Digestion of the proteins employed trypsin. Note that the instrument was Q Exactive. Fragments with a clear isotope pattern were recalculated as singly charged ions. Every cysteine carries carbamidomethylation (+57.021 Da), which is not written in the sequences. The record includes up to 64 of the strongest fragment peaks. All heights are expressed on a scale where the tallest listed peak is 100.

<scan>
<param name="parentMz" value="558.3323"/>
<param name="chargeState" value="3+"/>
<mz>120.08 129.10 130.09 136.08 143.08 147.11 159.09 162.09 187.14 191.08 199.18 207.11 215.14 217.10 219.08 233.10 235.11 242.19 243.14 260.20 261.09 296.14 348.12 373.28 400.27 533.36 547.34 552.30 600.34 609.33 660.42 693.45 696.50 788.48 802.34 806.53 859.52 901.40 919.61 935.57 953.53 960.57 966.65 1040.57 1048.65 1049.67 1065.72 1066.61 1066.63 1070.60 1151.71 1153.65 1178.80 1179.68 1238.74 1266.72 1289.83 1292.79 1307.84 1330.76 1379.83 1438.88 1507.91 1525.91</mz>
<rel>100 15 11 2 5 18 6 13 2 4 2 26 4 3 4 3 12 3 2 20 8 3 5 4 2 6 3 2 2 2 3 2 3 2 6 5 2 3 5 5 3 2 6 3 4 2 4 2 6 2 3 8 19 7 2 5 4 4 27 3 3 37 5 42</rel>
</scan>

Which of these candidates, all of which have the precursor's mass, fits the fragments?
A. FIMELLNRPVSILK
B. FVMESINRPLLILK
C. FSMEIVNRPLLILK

Option: C; peptide: FSMEIVNRPLLILK.

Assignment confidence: 99%
Explained peaks:
F immonium 120.08
y1-H2O 129.10
y1-NH3 130.09
y1 147.11
y3²⁺ 187.14
int(SM-CO) 191.08
a2 207.11
int(EI-CO) 215.14
b2-H2O 217.10
int(SM) 219.08
int(ME-CO) 233.10
b2 235.11
y2-H2O 242.19
int(EI) 243.14
y2 260.20
int(ME) 261.09
int(SME) 348.12
y3 373.28
y9²⁺ 533.36
y6 696.50
y8 966.65
y9 1065.72
y10 1178.80
y11-H2O 1289.83
y11 1307.84
y12 1438.88
y13-H2O 1507.91
y13 1525.91